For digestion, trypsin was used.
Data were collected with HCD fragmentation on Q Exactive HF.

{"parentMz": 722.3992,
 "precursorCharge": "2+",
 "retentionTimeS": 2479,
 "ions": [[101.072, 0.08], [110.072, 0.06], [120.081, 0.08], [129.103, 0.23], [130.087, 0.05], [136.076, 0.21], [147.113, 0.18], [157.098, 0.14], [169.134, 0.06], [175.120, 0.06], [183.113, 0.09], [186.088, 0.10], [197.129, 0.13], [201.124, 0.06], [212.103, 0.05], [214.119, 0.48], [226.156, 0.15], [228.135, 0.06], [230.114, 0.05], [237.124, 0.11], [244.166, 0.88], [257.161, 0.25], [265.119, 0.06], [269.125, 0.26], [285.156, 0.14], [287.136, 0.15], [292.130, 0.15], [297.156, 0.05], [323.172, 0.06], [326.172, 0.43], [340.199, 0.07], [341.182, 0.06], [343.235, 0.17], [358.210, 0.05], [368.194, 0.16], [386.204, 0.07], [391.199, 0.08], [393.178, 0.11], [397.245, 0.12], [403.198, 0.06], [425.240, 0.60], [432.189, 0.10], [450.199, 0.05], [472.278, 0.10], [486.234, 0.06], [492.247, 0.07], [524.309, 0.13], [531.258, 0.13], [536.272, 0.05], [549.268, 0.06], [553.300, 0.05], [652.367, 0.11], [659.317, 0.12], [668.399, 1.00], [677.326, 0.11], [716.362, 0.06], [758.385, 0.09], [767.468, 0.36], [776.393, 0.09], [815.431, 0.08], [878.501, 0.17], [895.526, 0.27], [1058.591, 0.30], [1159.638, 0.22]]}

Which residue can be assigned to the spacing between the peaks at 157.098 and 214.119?
With a residue mass of 57.021, glycine (G) matches the gap of 57.021.

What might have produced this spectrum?
- VGGATYQVPVEVPK (prob. 0.99)

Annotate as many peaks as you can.
y1 +K 147.113; y2 +P 244.166; y3 +V 343.235; y4 +E 472.278; y6 +PV 668.399; y7 +V 767.468; y8 +Q 895.526; y9 +Y 1058.591; y10 +T 1159.638; b2 +VG 157.098; b3 +G 214.119; b4 +A 285.156; b5 +T 386.204; b6 +Y 549.268; b7 +Q 677.326; b8 +V 776.393; y1-17 130.087; y2-18 226.156; y8-17 878.501; b5-18 368.194; b6-18 531.258; b7-18 659.317; b8-18 758.385; a2 129.103; a4 257.161; a5 358.210; internal-VP-28 169.134; internal-GGA 186.088; internal-VP 197.129; internal-GAT-18 212.103; internal-QV 228.135; internal-GAT 230.114; internal-TY-28 237.124; internal-TY 265.119; internal-GGAT 287.136; internal-YQ 292.130; internal-PVE 326.172; internal-YQV 391.199; internal-TYQ 393.178; internal-VPVE 425.240; internal-TYQV 492.247; Q immonium 101.072; Y immonium 136.076

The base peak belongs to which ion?
The m/z 668.399 peak is y6, meaning the last 6 residues (PVEVPK), charge 1+.

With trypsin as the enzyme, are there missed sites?
None.

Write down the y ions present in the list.
y1, y2, y3, y4, y6, y7, y8, y9 and y10.